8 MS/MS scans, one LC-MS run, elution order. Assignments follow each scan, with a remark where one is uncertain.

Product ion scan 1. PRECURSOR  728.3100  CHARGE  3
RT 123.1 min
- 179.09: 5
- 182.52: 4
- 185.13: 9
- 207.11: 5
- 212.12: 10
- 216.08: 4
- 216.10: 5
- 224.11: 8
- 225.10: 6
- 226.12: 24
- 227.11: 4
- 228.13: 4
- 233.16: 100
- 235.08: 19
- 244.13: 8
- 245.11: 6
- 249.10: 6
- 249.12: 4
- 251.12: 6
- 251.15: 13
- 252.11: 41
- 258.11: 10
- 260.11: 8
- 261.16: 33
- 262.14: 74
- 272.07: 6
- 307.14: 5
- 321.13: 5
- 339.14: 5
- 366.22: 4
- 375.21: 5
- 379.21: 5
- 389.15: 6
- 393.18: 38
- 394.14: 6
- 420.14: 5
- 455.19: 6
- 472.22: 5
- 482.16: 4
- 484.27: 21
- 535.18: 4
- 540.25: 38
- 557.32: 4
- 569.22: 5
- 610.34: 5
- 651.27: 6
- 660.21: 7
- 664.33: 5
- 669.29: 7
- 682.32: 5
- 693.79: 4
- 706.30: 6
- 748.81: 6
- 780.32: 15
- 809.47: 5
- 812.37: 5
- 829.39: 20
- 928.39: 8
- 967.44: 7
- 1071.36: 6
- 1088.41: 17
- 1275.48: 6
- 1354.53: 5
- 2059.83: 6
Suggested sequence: FLNHSTEHQC[Carbamidomethyl]MQEFMDK as its M+1 isotope [more likely than not, 70%]; alternatively FLNHSTEHQ[Deamidated]C[Carbamidomethyl]MQEFMDK [less likely, 15%]
Ion assignments, taking the likeliest candidate:
224.11,internal NH-28
225.10,internal HS
228.13,internal LN
233.16,a2
244.13,y2-18
245.11,y2-17
252.11,internal NH
258.11,internal QE
260.11,internal MQ
261.16,b2
262.14,y2
321.13,internal NHS-18
339.14,internal NHS
375.21,b3
389.15,internal MQE
393.18,y3
394.14,internal FMD
420.14,internal QC[Carbamidomethyl]M
455.19,internal HSTE
540.25,y4
651.27,y5-18
669.29,y5
682.32,b6-18
748.81,b12-17^2+
780.32,y6-17
812.37,b7-17
829.39,b7
928.39,y7
1088.41,y8

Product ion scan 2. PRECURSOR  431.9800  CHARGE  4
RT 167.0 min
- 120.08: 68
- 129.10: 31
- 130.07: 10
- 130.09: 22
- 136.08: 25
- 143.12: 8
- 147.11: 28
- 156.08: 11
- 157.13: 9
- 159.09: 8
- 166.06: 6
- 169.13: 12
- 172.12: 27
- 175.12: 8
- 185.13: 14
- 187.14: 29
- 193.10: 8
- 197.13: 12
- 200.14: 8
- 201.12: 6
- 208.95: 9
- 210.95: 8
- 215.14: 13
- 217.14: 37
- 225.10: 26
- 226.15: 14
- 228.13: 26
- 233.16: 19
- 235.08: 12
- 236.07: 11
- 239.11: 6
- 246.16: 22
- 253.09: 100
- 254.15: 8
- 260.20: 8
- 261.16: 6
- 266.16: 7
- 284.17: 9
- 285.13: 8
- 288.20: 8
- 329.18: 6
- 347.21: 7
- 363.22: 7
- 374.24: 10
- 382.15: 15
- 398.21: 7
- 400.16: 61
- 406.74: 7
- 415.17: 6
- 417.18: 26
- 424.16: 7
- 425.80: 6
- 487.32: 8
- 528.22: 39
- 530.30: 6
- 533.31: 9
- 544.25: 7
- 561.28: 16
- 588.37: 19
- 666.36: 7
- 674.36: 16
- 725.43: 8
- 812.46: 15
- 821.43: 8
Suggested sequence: DHFQLGTLSHTLNIK as its M+1 isotope [more likely than not, 80%]; alternatively DHFQ[Deamidated]LGTLSHTLNIK [less likely, 10%]
Ion assignments, taking the likeliest candidate:
120.08,immonium F
129.10,y1-18
130.09,y1-17
147.11,y1
187.14,internal TL-28
197.13,internal TL-18
200.14,internal LN-28
201.12,internal LS
215.14,internal TL
225.10,a2
228.13,internal LN
235.08,b2-18
239.11,internal HT
253.09,b2
260.20,y2
285.13,internal HF
329.18,internal TLN
363.22,y6^2+
374.24,y3
382.15,b3-18
400.16,b3
406.74,y7^2+
487.32,y4
528.22,b4
533.31,y10-18^2+
588.37,y5
725.43,y6
812.46,y7

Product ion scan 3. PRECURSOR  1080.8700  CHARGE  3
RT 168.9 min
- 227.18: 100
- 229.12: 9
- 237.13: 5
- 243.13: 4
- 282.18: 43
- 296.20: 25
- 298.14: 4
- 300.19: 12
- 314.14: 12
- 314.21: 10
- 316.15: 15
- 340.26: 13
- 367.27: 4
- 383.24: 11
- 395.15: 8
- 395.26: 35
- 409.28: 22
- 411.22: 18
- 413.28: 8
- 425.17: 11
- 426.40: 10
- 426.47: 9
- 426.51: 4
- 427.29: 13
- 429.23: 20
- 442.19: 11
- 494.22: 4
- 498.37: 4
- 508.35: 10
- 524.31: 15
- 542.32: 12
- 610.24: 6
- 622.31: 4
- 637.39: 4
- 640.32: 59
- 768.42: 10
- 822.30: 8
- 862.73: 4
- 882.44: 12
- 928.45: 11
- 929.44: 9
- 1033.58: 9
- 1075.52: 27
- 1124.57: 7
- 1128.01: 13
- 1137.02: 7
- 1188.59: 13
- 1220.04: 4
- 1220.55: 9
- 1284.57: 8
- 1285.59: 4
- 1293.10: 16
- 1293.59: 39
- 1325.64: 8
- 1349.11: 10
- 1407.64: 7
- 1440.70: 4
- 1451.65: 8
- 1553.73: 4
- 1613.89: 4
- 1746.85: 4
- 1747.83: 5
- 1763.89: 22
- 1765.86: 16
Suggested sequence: ILLSVEPTDQ[Deamidated]GC[Carbamidomethyl]YPLNNHLFC[Carbamidomethyl]KPC[Carbamidomethyl]HVK [about even, 55%]; alternatively ILLSVEPTDQGC[Carbamidomethyl]YPLNNHLFC[Carbamidomethyl]KPC[Carbamidomethyl]HVK as its M+1 isotope [less likely, 35%]
Ion assignments, taking the likeliest candidate:
227.18,b2
229.12,internal VE
237.13,internal HV
282.18,internal LSV-18
296.20,internal LLS-18
298.14,internal SVE-18
300.19,internal LSV
314.14,internal PTD
314.21,internal LLS
316.15,internal SVE
340.26,b3
383.24,y3
395.15,internal PC[Carbamidomethyl]H
409.28,b4-18
413.28,internal LLSV
427.29,b4
429.23,internal LSVE
494.22,internal PC[Carbamidomethyl]HV
508.35,b5-18
637.39,b6-18
640.32,y5
768.42,y6
882.44,y14^2+
928.45,y7
1075.52,y8
1137.02,y18^2+
1188.59,y9
1284.57,y21-18^2+
1293.59,y21^2+
1325.64,y10
1349.11,y22-18^2+
1407.64,y23^2+
1553.73,y12
1746.85,y14-17
1763.89,y14

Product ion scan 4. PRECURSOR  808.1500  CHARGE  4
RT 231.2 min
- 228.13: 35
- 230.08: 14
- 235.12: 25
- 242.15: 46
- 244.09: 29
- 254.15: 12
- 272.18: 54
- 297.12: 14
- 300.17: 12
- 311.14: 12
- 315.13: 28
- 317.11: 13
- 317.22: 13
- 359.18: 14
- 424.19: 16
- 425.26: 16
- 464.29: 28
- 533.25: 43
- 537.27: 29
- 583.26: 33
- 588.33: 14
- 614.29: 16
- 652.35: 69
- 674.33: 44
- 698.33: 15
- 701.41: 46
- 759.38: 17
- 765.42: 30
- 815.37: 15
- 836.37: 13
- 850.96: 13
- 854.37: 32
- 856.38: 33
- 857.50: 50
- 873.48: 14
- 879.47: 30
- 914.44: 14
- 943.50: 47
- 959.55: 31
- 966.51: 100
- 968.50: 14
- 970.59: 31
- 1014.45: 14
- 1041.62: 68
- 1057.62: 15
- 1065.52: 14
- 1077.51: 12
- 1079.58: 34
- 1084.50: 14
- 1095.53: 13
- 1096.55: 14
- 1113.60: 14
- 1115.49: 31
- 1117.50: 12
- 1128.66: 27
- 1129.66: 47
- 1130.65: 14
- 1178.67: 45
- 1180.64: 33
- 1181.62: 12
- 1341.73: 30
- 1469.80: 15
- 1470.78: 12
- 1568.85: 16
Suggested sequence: WINEAQ[Deamidated]EAASSDNIMVQYHALGVLYHLR [less likely, 35%]; alternatively WINEAQEAASSDNIMVQYHALGVLYHLR as its M+1 isotope [less likely, 20%]; alternatively WINEAQEAASSDN[Deamidated]IMVQYHALGVLYHLR [less likely, 20%]; alternatively WIN[Deamidated]EAQEAASSDNIMVQYHALGVLYHLR [less likely, 10%]
Ion assignments, taking the likeliest candidate:
242.15,internal ALG
272.18,a2
297.12,internal NEA-18
300.17,b2
315.13,internal NEA
317.11,internal SDN
359.18,internal NIM
425.26,y3
588.33,y4
614.29,b5
701.41,y5
854.37,b7-18
857.50,y7
970.59,y8
1014.45,b9
1041.62,y9
1178.67,y10
1341.73,y11
1469.80,y12
1568.85,y13

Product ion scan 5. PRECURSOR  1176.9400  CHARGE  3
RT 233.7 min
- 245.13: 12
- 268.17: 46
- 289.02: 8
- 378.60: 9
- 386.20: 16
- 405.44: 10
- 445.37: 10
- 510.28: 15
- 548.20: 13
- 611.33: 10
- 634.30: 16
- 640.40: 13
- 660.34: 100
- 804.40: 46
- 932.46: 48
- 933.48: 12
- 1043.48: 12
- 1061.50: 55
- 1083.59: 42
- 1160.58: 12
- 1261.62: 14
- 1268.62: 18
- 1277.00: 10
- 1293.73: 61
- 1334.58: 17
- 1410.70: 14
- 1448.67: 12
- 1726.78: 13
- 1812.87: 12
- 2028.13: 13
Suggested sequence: KLVAEVSLQN[Deamidated]PLPVALEGC[Carbamidomethyl]TFTVEGAGLTEEQK [about even, 60%]; alternatively KLVAEVSLQ[Deamidated]NPLPVALEGC[Carbamidomethyl]TFTVEGAGLTEEQK [less likely, 30%]
Ion assignments, taking the likeliest candidate:
268.17,internal PVA
386.20,y3-18
634.30,y5
640.40,b6
804.40,y7
932.46,y9
1043.48,y10-18
1061.50,y10
1083.59,b10
1160.58,y11
1261.62,y12
1293.73,b12
1726.78,y16

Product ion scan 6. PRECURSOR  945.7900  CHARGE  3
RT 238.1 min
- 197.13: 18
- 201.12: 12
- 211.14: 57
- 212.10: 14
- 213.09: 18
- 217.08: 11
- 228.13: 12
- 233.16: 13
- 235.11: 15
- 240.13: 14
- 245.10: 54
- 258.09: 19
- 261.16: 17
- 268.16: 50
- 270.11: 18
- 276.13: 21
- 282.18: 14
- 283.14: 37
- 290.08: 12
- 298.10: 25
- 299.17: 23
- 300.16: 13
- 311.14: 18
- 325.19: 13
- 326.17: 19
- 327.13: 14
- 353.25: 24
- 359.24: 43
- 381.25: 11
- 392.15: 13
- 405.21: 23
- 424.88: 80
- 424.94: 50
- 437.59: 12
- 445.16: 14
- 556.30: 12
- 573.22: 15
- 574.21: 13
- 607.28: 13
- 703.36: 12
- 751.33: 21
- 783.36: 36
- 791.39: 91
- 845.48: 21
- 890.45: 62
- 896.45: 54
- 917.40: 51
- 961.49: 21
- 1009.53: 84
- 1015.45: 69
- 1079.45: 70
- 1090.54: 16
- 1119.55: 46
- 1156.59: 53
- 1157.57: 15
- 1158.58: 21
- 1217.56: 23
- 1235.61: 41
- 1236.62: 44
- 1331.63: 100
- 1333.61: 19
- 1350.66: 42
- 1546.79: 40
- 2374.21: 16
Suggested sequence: C[Carbamidomethyl]HFQPLLLFYANPDGTAVSTEDALR [highly likely, 90%]
Error: -7.6 ppm
Ion assignments:
270.11,internal PDG
298.10,b2
300.16,internal DAL
327.13,b5-17^2+
359.24,y3
445.16,b3
573.22,b4
783.36,b6
791.39,y7
890.45,y8
896.45,b7
961.49,y9
1009.53,b8
1119.55,y11
1156.59,b9
1217.56,y12-17
1331.63,y13
2374.21,y22-17

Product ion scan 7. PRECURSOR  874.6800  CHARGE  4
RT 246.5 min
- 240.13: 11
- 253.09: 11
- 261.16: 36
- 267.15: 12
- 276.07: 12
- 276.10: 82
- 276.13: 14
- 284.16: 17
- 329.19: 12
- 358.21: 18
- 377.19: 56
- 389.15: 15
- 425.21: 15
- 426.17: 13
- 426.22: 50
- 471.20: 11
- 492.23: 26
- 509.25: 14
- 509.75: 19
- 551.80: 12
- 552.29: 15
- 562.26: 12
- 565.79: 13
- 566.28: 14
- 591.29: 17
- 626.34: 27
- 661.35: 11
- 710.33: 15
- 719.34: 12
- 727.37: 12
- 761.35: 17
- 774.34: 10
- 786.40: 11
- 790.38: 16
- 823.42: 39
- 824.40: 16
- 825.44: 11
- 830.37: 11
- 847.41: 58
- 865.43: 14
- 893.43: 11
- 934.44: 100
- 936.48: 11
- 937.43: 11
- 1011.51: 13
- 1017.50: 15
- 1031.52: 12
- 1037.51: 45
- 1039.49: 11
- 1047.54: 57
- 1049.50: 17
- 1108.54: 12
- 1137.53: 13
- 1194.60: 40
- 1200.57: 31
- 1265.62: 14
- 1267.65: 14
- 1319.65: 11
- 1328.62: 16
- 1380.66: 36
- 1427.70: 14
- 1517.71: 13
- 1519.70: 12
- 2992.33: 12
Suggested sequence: LC[Carbamidomethyl]DLHAIHGILTNSGDFLHDAFLSGAQVDMAR as its M+1 isotope [highly likely, 85%]; alternatively LC[Carbamidomethyl]DLHAIHGILTN[Deamidated]SGDFLHDAFLSGAQVDMAR [less likely, 5%]
Ion assignments, taking the likeliest candidate:
253.09,internal HD
261.16,internal FL
377.19,y3
389.15,b3
471.20,internal HDAF
492.23,y4
509.25,b9^2+
509.75,b9^2+ isotope
565.79,b10^2+
591.29,y5
710.33,b6
719.34,y6
790.38,y7
823.42,b7
830.37,y8-17
847.41,y8
934.44,y9
1017.50,b9
1047.54,y10
1049.50,b19-17^2+
1194.60,y11
1265.62,y12
1380.66,y13
1517.71,y14

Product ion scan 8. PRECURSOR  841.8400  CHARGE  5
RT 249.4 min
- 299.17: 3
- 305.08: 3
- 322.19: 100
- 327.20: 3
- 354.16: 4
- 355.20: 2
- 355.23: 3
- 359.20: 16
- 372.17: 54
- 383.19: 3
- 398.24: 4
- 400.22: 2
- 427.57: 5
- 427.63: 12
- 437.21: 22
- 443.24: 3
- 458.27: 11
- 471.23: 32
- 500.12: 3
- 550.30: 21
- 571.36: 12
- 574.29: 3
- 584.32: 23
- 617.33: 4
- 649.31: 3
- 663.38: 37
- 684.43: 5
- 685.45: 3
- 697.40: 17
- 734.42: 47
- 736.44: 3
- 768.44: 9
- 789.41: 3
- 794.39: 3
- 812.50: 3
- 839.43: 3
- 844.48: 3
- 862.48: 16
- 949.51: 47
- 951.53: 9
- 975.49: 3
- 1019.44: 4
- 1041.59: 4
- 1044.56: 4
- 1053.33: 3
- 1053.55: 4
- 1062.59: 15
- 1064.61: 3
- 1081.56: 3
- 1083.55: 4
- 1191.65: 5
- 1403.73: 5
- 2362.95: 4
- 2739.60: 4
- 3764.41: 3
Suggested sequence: SHFVLIAGEPLREPVIQHGPFVMNTNEEISQAILDFR as its M+1 isotope [highly likely, 85%]
Ion assignments:
322.19,y2
354.16,b3-18
355.23,internal LIAG
359.20,y6-17^2+
372.17,b3
400.22,internal ISQA
437.21,y3
443.24,a4
471.23,b4
550.30,y4
584.32,b5
663.38,y5
697.40,b6
734.42,y6
768.44,b7
862.48,y7
949.51,y8
1062.59,y9

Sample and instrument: The analysed material came from Homo sapiens. The study compares proteomes of primary endometrial stromal cells to understand the molecular changes of endometriosis. Ectopic stromal cells from endometriotic lesions, eutopic stromal cells from women with endometriosis and eutopic stromal cells from control women were cultured and quantified against a spike-in SILAC standard. Each sample was fractionated and measured in several runs. Sample details: material: eutopic endometrial stromal cells; method: SILAC spike-in standard, Q Exactive LC-MS/MS. The protease used was trypsin. For these spectra the fragmentation method was HCD.